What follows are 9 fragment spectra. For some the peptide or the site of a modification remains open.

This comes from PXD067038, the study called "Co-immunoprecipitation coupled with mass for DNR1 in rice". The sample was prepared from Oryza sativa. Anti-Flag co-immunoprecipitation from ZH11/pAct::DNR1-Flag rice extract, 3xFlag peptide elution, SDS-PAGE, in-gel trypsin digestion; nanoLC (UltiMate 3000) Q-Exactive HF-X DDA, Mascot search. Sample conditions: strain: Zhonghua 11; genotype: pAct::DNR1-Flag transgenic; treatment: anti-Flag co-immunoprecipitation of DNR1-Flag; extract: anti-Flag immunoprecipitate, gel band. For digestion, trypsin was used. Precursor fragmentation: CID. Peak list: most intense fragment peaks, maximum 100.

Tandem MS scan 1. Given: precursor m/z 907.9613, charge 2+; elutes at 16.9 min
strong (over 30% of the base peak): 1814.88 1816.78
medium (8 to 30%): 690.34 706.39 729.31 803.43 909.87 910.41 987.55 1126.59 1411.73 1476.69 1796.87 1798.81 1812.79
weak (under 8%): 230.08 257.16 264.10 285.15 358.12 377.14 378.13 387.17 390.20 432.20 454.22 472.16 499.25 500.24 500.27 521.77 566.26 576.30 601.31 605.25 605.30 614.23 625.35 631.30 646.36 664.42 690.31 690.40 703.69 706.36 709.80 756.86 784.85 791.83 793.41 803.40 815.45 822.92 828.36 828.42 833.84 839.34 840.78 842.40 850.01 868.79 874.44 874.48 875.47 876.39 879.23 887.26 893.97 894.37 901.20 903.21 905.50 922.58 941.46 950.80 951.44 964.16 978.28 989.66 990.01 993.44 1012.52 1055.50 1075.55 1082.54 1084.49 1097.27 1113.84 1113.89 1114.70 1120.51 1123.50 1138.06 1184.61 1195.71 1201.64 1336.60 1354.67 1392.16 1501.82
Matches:
#1 [Carbamidomethyl]-GDSSPLDVIAINDTGGVK (prob. 75%)
Observed mass: 1813.908 Da
Fragment matches:
y6: 576.30
y7: 690.34
y8: 803.43
y10: 987.55
y12: 1201.64
y12^2+: 601.31
y14^2+: 706.39
b2: 230.08
b7: 729.31
b8: 828.36
b9: 941.46
b13: 1354.67
y12-17: 1184.61

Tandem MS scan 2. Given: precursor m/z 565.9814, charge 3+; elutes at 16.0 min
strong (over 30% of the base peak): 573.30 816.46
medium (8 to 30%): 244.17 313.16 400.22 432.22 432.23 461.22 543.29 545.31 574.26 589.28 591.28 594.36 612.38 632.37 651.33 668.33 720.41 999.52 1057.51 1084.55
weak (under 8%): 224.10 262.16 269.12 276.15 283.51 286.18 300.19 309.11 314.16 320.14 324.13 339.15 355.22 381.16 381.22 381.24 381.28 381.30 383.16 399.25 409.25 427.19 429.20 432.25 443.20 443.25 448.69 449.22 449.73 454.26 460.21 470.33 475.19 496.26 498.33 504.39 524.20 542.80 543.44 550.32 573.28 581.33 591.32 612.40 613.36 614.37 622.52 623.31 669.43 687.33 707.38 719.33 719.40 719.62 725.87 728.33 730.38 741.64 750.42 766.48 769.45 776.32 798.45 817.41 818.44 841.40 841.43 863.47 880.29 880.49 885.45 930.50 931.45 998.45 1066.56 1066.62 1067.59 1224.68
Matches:
#1 LVSVVNPGNPSGAFIPK (prob. 99%)
Chemical formula: C78H126N20O22
Monoisotopic mass: 1694.9356 Da
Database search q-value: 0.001
Protein: Os01g0178000 protein (P0509B06.2-1, A2ZPW5)
Position in protein: 168-184
Species: Oryza sativa
Observed mass: 1694.922 Da
Fragment matches:
y2: 244.17
y6: 632.37
y7: 719.40
y8: 816.46
y9: 930.50
y11^2+: 542.80
b3: 300.19
b4: 399.25
b5: 498.33
b6: 612.38
b9: 880.49
y8-18: 798.45
y8-17^2+: 400.22
y11-18: 1066.56
b4-18: 381.24
b6-18: 594.36
b9-17: 863.47
a5: 470.33
internal VSV: 286.18
internal NPGN: 383.16
internal PSGAFI: 573.30

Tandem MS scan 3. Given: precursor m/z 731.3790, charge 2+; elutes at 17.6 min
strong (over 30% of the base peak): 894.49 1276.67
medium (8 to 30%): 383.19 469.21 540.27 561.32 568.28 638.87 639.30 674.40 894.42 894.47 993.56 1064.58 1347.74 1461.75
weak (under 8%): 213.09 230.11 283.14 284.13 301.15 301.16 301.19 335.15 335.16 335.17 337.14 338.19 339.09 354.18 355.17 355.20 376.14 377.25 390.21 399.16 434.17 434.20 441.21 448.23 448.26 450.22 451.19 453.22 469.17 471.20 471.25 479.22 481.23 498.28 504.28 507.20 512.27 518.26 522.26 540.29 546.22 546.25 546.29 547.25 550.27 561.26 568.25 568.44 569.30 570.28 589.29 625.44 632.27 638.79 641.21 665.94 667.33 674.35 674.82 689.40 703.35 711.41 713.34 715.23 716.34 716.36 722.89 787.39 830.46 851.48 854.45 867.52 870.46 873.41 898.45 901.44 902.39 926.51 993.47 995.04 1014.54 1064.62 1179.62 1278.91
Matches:
#1 GGAPDAVYGLLLC[Carbamidomethyl]R (prob. 98%)
Chemical formula: C64H104N18O19S
Monoisotopic mass: 1460.7446 Da
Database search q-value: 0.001
Observed mass: 1460.743 Da
Fragment matches:
y2: 335.15
y3: 448.23
y4: 561.32
y5: 674.40
y7: 894.49
y8: 993.56
y9: 1064.58
y10: 1179.62
y11: 1276.67
y12^2+: 674.35
b4: 283.14
b6: 469.21
b7: 568.28
b10: 901.44
b11: 1014.54
b6-18: 451.19
b7-18: 550.27
b8-18: 713.34
a6: 441.21
prec: 1461.75
internal PD: 213.09
internal PDAV: 383.19
internal PDAVY: 546.25

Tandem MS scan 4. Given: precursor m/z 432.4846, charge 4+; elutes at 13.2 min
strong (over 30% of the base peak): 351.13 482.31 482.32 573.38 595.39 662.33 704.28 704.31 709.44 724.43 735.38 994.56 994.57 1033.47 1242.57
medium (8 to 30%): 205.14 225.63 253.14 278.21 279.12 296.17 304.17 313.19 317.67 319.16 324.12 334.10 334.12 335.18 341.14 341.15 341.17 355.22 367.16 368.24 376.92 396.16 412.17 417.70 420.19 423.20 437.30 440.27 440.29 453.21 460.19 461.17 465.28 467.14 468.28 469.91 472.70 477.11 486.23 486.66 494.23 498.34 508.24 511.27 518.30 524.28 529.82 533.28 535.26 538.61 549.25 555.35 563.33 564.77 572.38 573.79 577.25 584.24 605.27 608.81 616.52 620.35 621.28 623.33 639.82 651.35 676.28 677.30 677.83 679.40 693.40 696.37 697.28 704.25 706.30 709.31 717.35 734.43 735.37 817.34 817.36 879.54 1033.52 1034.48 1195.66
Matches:
#1 IAHPNEADGLHAQLLK (prob. 99%)
Chemical formula: C76H123N23O23
Monoisotopic mass: 1725.9162 Da
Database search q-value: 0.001
Observed mass: 1725.909 Da
Peptide ends: one end was not made by the enzyme
Fragment matches:
y5: 572.38
y6: 709.44
y6^2+: 355.22
y8: 879.54
y8^2+: 440.27
y9: 994.56
y15^3+: 538.61
b5: 533.28
b6: 662.33
b9^2+: 453.21
b13^2+: 677.83
y5-17: 555.35
b3-18: 304.17

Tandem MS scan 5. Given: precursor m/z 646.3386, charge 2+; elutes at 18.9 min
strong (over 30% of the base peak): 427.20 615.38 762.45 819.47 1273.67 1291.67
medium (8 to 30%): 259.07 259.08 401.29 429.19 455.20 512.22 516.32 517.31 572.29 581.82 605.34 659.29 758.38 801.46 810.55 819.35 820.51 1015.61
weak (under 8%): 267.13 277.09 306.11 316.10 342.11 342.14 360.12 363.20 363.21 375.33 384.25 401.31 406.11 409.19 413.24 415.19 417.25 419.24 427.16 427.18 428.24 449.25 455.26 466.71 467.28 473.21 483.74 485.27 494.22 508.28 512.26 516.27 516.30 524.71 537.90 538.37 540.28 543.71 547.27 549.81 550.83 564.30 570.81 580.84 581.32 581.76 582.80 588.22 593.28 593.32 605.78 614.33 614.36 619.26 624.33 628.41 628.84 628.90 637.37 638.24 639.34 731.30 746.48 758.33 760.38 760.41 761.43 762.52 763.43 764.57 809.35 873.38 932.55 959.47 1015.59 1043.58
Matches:
#1 EM[Oxidation]T[Dehydrated]LGFVDLLR (prob. 85%)
Chemical formula: C58H94N14O17S
Monoisotopic mass: 1290.6642 Da
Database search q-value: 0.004
Observed mass: 1290.663 Da
Fragment matches:
y3: 401.29
y4: 516.32
y5: 615.38
y6: 762.45
y7: 819.47
y8: 932.55
y9: 1015.59
y10^2+: 581.82
b3: 360.12
b4: 473.21
y3-17: 384.25
y7-18: 801.46
b2-18: 259.07
b3-18: 342.11
b4-18: 455.20
b5-18: 512.22
b6-18: 659.29
b8-18: 873.38
prec: 1291.67
internal LGFV: 417.25

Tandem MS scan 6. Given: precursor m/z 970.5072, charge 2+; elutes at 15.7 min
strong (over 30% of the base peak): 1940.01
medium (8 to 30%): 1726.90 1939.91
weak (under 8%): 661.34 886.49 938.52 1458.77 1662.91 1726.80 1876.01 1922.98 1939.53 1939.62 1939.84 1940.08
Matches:
#1 VNPGNPSGAFIPKPM[Oxidation]LER (prob. 60%)
Observed mass: 1939.000 Da
Fragment matches:
y5: 661.34
y7: 886.49
y13: 1458.77
y16: 1726.90
prec: 1940.01

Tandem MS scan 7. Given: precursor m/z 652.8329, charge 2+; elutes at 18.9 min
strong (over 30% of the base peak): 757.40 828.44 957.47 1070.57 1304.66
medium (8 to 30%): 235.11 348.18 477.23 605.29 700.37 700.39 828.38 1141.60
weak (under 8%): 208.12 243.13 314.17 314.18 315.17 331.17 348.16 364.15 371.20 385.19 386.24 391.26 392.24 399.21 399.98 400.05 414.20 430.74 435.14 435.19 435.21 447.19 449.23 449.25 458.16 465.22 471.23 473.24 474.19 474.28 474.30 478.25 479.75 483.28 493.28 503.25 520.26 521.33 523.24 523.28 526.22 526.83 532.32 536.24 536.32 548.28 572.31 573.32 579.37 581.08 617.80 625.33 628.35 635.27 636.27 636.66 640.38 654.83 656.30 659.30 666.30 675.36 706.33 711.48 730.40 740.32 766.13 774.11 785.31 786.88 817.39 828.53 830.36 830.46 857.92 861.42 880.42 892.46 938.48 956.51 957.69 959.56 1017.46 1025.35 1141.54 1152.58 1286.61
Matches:
#1 YALEAGPEWIR (prob. 99%)
Chemical formula: C61H89N15O17
Monoisotopic mass: 1303.6561 Da
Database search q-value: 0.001
Observed mass: 1303.651 Da
Peptide ends: one end was not made by the enzyme
Fragment matches:
y3: 474.28
y5: 700.39
y6: 757.40
y7: 828.44
y8: 957.47
y9: 1070.57
y10: 1141.60
b2: 235.11
b4: 477.23
b5: 548.28
b6: 605.29
b9: 1017.46
a4: 449.23
prec: 1304.66
internal LE: 243.13

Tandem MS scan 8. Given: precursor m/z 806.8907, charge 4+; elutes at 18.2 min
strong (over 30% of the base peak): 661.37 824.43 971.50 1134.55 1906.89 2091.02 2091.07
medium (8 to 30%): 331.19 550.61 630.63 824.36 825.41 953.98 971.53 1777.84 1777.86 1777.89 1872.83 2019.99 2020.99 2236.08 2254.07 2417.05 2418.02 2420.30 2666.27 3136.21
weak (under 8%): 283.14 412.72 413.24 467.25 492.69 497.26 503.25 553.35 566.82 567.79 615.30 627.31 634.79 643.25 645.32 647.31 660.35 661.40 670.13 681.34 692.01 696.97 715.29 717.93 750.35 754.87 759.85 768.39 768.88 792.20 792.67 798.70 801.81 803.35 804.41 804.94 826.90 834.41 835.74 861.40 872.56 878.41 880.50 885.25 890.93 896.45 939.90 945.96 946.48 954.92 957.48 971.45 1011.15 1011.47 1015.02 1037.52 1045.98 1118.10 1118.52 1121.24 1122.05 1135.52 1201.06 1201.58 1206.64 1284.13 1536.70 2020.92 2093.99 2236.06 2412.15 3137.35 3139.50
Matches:
#1 EGIHAQ[Deamidated]QKEPM[Oxidation]IGVNQELAYFYPELFR (prob. 35%)
#2 EGIHAQQ[Deamidated]KEPM[Oxidation]IGVNQELAYFYPELFR (prob. 35%)
#3 EGIHAQQKEPM[Oxidation]IGVN[Deamidated]QELAYFYPELFR (prob. 10%)
The doubt is over which residue is modified.
Observed mass: 3223.534 Da
Fragment matches, taking the likeliest candidate:
y5: 661.37
y5^2+: 331.19
y6: 824.43
y6^2+: 412.72
y7: 971.50
y8: 1134.55
y8^2+: 567.79
b14^2+: 768.39
b15^2+: 825.41
b15^3+: 550.61
b16: 1777.86
b17: 1906.89
b18: 2019.99
b19: 2091.02
b20: 2254.07
b21^2+: 1201.06
b12-18^2+: 681.34
b14-17^2+: 759.85
b19-17^2+: 1037.52
b20-18: 2236.08
b20-18^2+: 1118.52
internal YPEL: 503.25
b18 iso1: 2020.99

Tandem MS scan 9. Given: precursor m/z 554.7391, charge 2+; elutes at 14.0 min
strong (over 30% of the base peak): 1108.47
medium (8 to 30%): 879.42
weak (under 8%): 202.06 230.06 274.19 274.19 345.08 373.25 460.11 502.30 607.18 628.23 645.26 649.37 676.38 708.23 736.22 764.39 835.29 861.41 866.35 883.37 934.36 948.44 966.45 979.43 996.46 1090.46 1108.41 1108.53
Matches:
#1 C[Carbamidomethyl]S[Dehydrated]DDFEVVR (prob. 85%)
#2 C[Carbamidomethyl]SD[Dehydrated]DFEVVR (prob. 5%)
The doubt is over which residue is modified.
Chemical formula: C46H69N13O17S
Monoisotopic mass: 1107.4655 Da
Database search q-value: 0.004
Observed mass: 1107.464 Da
Fragment matches, taking the likeliest candidate:
y2: 274.19
y3: 373.25
y4: 502.30
y5: 649.37
y6: 764.39
y7: 879.42
y8: 948.44
b2: 230.06
b3: 345.08
b4: 460.11
b5: 607.18
b6: 736.22
b7: 835.29
b8: 934.36
y7-18: 861.41
a2: 202.06
a6: 708.23
prec: 1108.47